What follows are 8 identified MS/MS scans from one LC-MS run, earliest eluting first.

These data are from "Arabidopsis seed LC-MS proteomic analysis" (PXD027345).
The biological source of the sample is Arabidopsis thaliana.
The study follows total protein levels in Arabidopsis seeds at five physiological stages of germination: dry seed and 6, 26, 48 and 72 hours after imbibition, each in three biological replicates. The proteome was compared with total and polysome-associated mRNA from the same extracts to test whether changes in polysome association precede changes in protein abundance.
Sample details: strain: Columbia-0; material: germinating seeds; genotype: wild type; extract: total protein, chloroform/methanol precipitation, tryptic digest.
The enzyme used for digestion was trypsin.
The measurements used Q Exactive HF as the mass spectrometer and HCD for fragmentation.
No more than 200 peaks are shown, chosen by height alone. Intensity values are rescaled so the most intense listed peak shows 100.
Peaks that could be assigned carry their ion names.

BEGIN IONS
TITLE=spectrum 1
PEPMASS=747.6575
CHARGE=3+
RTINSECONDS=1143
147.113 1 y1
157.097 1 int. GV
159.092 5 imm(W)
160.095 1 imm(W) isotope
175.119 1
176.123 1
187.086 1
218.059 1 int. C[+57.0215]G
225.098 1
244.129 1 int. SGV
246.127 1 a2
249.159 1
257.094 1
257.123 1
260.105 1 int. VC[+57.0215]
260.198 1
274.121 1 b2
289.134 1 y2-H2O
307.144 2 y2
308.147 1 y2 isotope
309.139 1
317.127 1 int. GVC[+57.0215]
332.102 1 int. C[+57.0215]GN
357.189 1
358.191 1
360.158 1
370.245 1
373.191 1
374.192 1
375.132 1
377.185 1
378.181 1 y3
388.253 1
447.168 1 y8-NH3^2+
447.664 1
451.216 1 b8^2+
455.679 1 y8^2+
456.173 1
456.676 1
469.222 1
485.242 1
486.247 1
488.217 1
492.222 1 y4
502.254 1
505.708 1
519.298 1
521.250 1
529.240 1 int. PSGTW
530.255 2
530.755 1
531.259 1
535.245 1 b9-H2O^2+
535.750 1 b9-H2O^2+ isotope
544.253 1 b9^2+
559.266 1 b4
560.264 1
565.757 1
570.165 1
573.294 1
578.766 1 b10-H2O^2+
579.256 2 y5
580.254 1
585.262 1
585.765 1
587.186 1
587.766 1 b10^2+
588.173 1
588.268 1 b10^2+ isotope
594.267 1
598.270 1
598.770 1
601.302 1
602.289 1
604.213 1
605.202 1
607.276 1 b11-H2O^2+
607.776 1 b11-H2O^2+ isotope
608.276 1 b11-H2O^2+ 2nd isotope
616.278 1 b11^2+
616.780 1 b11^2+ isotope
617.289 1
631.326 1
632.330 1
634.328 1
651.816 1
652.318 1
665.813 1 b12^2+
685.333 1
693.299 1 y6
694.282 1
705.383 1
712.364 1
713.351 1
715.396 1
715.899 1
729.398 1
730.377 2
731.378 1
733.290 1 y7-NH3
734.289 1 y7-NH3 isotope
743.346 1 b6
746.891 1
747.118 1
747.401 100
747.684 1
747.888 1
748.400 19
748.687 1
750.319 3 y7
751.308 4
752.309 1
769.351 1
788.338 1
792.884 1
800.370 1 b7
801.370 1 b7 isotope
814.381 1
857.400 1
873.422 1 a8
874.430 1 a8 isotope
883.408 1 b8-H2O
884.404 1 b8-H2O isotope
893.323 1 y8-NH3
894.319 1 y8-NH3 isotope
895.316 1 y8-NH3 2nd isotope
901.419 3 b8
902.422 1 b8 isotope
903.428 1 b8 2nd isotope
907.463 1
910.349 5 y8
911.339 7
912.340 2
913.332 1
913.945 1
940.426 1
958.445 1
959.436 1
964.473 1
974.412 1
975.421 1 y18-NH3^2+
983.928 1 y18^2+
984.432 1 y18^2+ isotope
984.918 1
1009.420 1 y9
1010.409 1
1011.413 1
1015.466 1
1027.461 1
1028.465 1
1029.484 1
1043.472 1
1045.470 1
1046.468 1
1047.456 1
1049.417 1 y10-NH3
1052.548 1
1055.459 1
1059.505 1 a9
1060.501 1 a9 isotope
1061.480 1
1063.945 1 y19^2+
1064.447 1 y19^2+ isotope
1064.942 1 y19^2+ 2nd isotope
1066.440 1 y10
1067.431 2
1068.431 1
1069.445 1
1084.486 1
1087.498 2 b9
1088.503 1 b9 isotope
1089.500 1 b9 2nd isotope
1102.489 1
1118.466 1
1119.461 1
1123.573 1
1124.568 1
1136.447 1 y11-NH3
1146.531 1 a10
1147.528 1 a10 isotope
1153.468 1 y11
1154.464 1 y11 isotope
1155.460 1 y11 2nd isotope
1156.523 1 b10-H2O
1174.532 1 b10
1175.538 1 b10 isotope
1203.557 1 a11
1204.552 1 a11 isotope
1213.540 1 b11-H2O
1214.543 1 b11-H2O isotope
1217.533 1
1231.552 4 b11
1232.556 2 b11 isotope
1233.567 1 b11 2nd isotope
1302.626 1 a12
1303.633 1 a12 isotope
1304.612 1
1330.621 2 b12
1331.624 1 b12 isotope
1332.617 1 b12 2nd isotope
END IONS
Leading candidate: LC[+57.0215]ERPSGTWSGVC[+57.0215]GNSNAC[+57.0215]K via the M+1 peak
Est. probability: 0.85
Next best: LC[+57.0215]ERPSGTWSGVC[+57.0215]GN[+0.9840]SNAC[+57.0215]K (confidence 0.05)
A deamidated peptide is hard to tell from a heavier isotope of the unmodified one.
Intensity explained: 29%; Cleavages seen: 17 of 19; Order not shown by the fragments: E3-R4, P5-S6

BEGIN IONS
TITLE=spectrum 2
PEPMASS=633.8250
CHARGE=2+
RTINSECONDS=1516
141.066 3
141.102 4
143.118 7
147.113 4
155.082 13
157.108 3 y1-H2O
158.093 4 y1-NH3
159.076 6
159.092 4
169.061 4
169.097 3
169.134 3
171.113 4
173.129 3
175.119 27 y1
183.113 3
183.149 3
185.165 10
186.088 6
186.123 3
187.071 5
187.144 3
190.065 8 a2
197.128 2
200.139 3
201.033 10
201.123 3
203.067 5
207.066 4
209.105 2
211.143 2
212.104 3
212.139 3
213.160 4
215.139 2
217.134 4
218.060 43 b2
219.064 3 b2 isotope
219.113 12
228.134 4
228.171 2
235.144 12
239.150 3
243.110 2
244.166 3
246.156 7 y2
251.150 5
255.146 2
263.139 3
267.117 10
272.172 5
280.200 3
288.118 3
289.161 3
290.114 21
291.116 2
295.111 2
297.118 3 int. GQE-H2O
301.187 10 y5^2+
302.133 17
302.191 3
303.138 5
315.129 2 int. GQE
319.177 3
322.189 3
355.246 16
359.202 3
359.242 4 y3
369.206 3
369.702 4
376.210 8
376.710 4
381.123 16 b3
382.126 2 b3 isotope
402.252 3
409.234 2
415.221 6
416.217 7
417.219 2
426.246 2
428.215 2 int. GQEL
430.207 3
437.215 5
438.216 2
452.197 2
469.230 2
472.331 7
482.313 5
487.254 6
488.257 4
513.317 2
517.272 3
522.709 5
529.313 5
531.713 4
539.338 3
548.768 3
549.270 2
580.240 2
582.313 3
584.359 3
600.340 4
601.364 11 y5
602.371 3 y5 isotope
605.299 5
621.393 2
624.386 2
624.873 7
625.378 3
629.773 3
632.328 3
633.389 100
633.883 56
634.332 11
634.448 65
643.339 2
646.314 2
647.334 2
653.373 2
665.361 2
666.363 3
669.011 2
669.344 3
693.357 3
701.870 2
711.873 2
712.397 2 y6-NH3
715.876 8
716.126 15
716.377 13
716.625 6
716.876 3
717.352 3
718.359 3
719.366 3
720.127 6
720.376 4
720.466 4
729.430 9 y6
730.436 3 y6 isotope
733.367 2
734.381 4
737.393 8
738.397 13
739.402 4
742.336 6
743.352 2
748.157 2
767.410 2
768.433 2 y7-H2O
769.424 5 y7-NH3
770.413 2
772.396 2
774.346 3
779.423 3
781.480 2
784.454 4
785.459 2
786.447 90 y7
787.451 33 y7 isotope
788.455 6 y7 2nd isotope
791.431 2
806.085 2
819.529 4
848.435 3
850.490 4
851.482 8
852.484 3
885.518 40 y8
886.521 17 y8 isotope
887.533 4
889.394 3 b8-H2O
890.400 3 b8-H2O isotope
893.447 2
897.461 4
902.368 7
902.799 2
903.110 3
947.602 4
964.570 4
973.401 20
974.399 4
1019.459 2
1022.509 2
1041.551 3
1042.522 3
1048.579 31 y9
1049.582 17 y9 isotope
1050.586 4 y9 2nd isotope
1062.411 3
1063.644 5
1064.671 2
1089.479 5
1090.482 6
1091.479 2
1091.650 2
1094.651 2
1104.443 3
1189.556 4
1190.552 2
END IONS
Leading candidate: GC[+57.0215]YVGQELIAR via the M+1 peak
Est. probability: 0.99
Intensity explained: 31%; Cleavages seen: 8 of 10; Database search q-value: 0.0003; Order not shown by the fragments: G1-C2, E7-L8

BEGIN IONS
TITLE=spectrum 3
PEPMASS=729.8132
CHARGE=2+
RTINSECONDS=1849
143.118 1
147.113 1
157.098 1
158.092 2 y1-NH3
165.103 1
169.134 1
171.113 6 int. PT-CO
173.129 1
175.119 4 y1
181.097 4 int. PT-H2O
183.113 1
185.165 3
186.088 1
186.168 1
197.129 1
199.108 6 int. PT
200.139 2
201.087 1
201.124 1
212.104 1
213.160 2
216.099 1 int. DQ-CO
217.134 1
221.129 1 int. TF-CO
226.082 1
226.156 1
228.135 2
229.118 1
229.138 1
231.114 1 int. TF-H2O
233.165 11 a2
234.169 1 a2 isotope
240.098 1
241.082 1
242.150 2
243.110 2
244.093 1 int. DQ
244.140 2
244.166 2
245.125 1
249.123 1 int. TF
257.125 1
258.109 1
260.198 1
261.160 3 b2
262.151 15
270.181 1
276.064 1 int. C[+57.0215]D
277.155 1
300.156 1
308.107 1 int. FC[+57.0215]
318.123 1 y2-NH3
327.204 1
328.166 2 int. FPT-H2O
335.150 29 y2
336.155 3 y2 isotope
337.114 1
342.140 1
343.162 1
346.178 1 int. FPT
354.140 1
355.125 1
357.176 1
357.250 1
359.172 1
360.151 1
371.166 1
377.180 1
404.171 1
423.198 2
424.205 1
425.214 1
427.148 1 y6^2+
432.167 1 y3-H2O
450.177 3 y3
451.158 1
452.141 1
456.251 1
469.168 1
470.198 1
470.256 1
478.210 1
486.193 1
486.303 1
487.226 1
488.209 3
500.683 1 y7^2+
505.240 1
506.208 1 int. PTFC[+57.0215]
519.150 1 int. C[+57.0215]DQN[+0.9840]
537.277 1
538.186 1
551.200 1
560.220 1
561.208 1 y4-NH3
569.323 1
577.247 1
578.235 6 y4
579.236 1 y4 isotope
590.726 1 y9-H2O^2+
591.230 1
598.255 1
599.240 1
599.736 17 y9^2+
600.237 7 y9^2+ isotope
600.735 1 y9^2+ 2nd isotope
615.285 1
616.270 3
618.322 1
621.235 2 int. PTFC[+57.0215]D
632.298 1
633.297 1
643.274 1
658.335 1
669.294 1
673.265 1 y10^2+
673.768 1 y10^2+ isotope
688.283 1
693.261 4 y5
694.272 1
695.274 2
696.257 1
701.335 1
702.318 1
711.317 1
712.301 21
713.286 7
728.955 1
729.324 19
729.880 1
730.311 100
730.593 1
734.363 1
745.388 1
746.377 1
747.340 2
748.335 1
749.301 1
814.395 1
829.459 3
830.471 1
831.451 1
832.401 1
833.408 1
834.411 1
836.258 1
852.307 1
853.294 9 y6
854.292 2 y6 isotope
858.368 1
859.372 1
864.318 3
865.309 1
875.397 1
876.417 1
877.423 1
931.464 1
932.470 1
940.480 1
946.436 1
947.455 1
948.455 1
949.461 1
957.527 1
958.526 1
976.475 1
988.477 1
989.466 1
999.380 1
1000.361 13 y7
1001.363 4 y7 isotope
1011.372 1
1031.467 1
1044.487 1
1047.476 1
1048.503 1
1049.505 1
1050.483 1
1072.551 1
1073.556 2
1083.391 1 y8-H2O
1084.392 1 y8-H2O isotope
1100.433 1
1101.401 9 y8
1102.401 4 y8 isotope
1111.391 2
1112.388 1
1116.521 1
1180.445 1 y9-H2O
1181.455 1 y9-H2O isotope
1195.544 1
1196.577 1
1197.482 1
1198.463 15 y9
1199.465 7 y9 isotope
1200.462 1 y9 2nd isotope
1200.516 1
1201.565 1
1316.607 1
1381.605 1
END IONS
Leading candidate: IFPTFC[+57.0215]DQN[+0.9840]C[+57.0215]R
Est. probability: 0.99
Intensity explained: 39%; Cleavages seen: 10 of 10; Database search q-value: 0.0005; Order not shown by the fragments: none

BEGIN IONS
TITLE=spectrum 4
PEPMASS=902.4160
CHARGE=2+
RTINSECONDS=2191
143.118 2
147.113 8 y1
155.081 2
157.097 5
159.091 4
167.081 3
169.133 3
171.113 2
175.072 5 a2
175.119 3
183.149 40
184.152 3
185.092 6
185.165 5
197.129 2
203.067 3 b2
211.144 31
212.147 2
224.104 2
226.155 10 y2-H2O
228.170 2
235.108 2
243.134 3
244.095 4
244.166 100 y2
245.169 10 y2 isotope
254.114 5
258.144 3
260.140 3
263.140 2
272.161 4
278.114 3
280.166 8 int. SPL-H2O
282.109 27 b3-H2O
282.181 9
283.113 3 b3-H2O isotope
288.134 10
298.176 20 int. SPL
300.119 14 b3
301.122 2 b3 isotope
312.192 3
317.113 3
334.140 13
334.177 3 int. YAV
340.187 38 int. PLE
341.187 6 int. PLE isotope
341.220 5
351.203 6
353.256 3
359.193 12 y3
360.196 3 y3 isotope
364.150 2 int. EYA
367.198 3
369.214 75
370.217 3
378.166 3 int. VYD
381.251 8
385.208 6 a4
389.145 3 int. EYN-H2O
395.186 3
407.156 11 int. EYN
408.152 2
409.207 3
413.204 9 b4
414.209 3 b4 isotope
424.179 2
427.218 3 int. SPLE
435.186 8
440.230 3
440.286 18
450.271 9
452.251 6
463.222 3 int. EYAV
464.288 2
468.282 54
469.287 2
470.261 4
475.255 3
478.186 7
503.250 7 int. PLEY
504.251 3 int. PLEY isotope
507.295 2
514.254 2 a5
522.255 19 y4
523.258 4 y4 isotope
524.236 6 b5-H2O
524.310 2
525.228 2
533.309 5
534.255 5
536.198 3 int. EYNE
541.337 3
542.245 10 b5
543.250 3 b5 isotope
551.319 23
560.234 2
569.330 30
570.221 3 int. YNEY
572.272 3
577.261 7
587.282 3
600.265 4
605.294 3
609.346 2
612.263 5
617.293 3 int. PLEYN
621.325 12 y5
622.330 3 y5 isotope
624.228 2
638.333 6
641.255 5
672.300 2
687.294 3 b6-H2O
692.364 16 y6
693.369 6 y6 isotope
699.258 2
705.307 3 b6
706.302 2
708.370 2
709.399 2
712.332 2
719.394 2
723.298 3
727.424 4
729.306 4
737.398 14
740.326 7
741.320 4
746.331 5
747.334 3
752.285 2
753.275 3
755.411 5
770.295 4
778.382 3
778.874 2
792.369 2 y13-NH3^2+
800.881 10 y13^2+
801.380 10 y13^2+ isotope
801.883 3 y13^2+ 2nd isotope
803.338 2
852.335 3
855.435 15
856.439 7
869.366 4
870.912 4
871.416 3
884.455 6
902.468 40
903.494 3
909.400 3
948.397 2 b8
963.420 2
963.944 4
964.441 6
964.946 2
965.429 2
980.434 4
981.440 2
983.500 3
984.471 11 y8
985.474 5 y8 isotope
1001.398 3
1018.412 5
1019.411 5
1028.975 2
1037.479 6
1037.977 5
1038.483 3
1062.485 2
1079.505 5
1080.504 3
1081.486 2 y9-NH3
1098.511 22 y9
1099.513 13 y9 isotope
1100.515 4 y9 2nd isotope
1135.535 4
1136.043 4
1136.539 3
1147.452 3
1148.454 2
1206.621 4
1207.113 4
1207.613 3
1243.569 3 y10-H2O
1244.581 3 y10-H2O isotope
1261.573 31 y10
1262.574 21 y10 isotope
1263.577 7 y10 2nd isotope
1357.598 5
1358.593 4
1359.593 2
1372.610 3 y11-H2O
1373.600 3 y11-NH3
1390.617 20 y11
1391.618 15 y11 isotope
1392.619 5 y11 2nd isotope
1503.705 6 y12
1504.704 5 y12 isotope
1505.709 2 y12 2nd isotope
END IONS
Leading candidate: DSPLEYNEYAVYDPK via the M+1 peak
Est. probability: 0.99
Intensity explained: 44%; Cleavages seen: 13 of 14; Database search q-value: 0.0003; Order not shown by the fragments: D1-S2

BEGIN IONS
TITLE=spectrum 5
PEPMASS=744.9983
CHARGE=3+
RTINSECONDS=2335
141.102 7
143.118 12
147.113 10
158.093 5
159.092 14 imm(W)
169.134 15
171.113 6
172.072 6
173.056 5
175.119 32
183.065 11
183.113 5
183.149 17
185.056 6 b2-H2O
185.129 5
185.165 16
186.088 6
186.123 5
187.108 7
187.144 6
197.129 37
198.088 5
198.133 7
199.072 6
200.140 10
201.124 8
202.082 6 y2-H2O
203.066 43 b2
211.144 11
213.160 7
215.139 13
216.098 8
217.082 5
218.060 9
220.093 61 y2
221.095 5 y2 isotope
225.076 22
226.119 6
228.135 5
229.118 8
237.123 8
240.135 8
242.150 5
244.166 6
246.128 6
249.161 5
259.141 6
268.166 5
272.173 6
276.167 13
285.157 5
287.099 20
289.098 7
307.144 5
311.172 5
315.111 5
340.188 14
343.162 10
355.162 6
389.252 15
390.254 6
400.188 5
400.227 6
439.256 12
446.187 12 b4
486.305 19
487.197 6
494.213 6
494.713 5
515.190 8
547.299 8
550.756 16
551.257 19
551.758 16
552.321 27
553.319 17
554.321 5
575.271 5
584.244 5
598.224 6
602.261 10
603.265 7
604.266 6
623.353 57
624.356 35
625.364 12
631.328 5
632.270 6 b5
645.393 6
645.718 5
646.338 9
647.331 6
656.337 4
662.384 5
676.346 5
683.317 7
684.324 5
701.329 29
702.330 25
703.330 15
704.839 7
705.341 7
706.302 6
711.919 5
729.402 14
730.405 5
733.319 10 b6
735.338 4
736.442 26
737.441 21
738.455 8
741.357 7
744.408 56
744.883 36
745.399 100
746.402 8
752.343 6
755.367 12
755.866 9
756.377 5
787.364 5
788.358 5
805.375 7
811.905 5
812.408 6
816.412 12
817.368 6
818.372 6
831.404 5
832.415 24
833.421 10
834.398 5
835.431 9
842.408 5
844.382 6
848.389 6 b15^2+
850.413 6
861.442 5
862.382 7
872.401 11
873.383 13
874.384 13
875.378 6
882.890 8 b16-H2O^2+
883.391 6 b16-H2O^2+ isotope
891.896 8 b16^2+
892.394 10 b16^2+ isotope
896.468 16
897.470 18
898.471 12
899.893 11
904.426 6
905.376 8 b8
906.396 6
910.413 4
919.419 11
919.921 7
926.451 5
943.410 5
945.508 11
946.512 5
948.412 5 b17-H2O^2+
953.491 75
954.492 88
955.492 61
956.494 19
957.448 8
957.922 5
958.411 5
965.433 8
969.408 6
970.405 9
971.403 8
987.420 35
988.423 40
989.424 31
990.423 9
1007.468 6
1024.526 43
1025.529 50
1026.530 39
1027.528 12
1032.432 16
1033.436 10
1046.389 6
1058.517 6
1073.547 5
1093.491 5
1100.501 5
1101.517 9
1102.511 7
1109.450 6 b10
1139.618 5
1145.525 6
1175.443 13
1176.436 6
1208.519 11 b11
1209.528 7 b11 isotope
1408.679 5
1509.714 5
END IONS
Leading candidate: SDKDWTGDGFVKETESMVSN via the M+1 peak
Est. probability: 0.90
Intensity explained: 10%; Cleavages seen: 10 of 19; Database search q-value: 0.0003; Order not shown by the fragments: S1-D2, K3-D4, G7-D8, G9-F10, K12-E15, M17-V18, S19-N20

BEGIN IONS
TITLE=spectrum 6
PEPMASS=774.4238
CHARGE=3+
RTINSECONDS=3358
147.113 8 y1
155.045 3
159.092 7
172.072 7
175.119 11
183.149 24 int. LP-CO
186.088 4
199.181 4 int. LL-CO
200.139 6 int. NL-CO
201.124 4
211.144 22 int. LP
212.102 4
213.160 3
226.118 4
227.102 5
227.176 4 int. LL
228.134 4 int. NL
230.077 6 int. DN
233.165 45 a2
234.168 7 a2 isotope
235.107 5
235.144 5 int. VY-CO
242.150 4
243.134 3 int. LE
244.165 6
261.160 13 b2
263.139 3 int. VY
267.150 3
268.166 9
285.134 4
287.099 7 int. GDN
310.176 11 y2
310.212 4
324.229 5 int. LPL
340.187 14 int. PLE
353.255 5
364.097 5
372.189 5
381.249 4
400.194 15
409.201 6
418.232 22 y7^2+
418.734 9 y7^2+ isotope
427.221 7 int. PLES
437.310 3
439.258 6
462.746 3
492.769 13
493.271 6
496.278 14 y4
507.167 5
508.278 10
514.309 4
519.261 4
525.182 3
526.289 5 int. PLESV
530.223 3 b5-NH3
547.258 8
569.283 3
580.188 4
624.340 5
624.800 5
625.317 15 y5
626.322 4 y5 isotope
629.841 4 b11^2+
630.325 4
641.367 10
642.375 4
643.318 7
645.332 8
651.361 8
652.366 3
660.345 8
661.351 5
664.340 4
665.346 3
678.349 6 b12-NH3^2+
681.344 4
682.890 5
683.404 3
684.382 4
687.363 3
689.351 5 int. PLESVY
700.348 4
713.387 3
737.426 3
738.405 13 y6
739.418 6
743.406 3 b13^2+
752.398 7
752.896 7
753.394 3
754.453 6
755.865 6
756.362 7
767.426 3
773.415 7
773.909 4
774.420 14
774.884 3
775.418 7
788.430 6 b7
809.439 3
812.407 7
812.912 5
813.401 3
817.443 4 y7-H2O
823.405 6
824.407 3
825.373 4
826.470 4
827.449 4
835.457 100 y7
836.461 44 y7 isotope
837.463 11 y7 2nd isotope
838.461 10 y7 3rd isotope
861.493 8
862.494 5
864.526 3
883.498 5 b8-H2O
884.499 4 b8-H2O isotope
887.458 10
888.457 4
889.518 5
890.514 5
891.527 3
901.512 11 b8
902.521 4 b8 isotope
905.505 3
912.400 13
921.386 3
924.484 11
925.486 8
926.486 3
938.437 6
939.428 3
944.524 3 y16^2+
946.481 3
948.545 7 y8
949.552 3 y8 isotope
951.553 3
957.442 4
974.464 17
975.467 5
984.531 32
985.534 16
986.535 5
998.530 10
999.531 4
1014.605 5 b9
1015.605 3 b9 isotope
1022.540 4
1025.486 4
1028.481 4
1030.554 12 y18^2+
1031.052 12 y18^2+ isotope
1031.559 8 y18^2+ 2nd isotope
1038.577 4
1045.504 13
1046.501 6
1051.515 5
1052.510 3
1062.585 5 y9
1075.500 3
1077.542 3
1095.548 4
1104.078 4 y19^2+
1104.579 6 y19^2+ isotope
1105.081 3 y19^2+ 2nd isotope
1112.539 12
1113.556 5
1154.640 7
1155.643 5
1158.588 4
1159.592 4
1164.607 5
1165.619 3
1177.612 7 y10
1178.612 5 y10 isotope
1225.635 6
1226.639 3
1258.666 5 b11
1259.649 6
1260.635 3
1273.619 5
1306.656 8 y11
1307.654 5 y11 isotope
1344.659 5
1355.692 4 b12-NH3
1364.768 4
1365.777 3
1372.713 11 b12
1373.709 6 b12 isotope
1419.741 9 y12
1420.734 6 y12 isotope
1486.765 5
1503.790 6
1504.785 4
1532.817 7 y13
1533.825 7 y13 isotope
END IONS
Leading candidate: LFGDNLKLLEDNLPLESVYK via the M+1 peak
Est. probability: 0.99
Intensity explained: 46%; Cleavages seen: 15 of 19; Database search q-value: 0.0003; Order not shown by the fragments: G3-D4, N5-K7, S17-V18

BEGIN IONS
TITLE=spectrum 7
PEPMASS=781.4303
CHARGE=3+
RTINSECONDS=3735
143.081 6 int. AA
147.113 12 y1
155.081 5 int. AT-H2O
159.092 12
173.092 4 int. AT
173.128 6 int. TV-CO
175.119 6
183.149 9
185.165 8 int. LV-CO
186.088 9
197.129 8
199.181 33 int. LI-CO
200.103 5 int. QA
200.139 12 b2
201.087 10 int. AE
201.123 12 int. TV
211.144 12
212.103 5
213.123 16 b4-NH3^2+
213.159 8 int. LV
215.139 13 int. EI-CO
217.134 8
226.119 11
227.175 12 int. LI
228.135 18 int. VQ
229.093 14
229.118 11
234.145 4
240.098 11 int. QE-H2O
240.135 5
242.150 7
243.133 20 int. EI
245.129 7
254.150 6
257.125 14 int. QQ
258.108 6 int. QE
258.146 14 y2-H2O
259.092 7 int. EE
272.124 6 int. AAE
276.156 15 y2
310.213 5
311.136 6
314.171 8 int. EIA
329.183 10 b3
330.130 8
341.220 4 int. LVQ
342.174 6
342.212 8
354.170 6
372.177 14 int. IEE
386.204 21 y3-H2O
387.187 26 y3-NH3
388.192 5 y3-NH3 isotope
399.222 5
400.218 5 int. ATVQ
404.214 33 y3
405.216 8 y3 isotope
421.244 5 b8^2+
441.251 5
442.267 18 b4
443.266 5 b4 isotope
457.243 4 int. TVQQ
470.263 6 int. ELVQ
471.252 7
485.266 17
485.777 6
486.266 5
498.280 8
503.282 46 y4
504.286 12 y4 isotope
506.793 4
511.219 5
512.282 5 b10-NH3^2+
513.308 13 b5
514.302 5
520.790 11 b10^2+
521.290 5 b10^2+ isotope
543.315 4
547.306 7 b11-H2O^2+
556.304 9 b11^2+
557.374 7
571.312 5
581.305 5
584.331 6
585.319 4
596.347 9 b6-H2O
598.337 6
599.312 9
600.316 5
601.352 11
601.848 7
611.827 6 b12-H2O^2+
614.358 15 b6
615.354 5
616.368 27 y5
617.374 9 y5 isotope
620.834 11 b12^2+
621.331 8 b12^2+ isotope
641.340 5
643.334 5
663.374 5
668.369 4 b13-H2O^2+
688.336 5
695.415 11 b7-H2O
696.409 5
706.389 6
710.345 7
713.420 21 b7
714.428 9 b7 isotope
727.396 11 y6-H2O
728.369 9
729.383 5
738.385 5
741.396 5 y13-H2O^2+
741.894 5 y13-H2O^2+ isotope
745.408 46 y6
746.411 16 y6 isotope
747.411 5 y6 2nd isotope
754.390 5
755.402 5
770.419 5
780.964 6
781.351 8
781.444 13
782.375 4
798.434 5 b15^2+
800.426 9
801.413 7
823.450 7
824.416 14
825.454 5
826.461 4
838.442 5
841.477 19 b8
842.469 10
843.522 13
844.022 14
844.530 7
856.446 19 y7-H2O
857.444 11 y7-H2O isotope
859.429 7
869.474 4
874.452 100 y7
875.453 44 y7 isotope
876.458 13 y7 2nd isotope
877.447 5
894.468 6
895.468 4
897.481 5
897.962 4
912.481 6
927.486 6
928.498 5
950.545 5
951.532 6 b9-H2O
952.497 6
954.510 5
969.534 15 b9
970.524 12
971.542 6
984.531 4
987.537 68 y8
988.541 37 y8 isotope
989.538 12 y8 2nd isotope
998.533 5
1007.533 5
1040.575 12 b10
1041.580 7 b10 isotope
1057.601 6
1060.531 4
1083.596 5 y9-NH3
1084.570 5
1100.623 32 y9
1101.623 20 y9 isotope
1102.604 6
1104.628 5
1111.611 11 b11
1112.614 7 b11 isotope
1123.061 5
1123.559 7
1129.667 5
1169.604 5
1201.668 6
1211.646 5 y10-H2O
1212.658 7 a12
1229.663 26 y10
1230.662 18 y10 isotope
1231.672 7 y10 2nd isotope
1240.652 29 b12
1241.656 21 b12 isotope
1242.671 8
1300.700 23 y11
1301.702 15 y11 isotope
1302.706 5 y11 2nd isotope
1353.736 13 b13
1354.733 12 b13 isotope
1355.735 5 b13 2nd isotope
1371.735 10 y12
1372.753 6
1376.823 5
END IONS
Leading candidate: AKEIATVQQAAELIEELVQEK via the M+2 peak
Est. probability: 0.90
Intensity explained: 67%; Cleavages seen: 19 of 20; Order not shown by the fragments: A1-K2

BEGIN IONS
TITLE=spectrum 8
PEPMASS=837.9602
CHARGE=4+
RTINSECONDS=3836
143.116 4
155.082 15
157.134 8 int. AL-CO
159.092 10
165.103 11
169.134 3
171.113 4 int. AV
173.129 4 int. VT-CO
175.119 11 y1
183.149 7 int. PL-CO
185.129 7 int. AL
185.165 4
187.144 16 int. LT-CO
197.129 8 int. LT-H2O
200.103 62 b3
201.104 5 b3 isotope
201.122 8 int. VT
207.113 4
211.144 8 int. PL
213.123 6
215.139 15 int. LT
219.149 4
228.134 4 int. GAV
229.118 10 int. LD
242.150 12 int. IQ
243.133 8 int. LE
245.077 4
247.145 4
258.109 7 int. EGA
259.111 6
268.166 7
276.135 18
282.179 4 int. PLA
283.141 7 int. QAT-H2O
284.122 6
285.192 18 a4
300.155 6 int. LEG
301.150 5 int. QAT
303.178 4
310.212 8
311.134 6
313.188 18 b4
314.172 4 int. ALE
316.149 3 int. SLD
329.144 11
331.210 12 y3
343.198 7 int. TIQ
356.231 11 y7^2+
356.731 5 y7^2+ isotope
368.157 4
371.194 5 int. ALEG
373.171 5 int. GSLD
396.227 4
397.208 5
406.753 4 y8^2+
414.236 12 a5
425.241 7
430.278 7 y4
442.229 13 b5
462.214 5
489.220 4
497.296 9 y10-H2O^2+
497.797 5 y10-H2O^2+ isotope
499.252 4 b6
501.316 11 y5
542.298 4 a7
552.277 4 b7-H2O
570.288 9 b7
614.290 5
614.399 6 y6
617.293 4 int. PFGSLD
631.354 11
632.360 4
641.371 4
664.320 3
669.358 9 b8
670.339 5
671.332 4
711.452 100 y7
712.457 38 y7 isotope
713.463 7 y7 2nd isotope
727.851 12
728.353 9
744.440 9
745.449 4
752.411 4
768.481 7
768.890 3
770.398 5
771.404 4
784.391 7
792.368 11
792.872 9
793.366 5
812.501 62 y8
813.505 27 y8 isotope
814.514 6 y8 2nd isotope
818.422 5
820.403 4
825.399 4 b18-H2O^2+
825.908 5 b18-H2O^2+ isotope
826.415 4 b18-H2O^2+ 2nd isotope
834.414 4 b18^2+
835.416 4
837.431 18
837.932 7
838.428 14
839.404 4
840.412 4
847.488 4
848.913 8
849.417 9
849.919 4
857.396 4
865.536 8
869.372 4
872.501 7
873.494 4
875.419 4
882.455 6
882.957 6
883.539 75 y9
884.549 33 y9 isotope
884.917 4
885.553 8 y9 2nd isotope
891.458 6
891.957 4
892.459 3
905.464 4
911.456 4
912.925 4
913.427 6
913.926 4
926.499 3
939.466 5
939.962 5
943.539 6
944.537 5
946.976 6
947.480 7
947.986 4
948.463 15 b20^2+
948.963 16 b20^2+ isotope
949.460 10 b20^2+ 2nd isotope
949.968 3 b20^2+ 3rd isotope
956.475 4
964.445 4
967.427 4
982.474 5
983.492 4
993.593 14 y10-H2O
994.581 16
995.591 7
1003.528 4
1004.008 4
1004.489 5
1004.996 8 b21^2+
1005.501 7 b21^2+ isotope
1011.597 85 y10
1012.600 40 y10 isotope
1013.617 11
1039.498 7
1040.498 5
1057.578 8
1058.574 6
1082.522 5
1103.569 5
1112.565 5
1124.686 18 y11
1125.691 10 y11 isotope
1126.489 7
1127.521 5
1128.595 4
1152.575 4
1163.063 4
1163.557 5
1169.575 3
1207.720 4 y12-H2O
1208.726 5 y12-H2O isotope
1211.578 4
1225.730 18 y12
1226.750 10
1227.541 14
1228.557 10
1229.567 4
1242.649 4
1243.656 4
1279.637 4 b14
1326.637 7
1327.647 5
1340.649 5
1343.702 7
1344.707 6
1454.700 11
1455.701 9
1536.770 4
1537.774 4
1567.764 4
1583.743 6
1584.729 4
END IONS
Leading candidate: GAALEGAVTSGIHDPFGSLDLLTIQATPLAVGVR via the M+2 peak
Est. probability: 0.99
Intensity explained: 58%; Cleavages seen: 21 of 33; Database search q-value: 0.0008; Order not shown by the fragments: G1-A3, T9-D14, P15-S18, L19-D20, G32-V33